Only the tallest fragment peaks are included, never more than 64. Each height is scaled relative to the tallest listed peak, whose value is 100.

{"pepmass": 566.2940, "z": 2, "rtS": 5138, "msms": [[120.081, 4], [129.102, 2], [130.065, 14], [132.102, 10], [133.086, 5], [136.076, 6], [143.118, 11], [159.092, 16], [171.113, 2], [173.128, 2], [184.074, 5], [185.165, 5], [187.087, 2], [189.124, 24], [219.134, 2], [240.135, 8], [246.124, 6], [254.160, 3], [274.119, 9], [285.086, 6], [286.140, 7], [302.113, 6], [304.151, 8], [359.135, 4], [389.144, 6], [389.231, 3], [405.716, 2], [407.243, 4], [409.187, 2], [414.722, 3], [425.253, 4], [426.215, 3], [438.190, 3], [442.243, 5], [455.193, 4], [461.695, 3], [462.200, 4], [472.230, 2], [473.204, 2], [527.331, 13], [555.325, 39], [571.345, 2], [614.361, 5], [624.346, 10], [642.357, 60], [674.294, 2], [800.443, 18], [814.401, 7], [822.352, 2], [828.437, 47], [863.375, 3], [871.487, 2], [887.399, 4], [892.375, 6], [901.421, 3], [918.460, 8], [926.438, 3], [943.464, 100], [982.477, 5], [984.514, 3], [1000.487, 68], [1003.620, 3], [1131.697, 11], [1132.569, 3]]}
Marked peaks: y1 132.10, y2 189.12, y3 304.15, b2 254.16, b4 442.24, b5 555.33, b6 642.36, b7 828.44, b7^2+ 414.72, b8 943.46, b9 1000.49, y2-18 171.11, y3-18 286.14, b6-18 624.35, b7-18^2+ 405.72, b8-17 926.44, b9-18 982.48, a5 527.33, a6 614.36, a7 800.44, int. SW-28 246.12, int. SW 274.12, int. WD 302.11, int. WDG 359.14, int. SWD 389.14, imm W 159.09
Leading candidate: RPTSISWDGL
Chance of being right: 0.99
Molecular formula: C50H78N14O16
Theoretical neutral mass: 1130.5720 Da
Precursor mass error: +1.3 ppm
Share of listed intensity explained: 74%
Protein: Phosphatidylethanolamine-binding protein 1 (PEBP1, P30086)
Precursor neutral mass: 1130.573 Da

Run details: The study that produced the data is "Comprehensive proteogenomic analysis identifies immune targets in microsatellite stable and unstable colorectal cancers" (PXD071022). Sample species: Homo sapiens. Sample conditions: material: primary tumor tissue (colon); clinical group: gastrointestinal stromal tumor; extract: HLA class I peptides (W6/32 immunoprecipitation). Keep in mind that nobody digested this sample with a protease before measuring it. Acquisition was done on Orbitrap Ascend.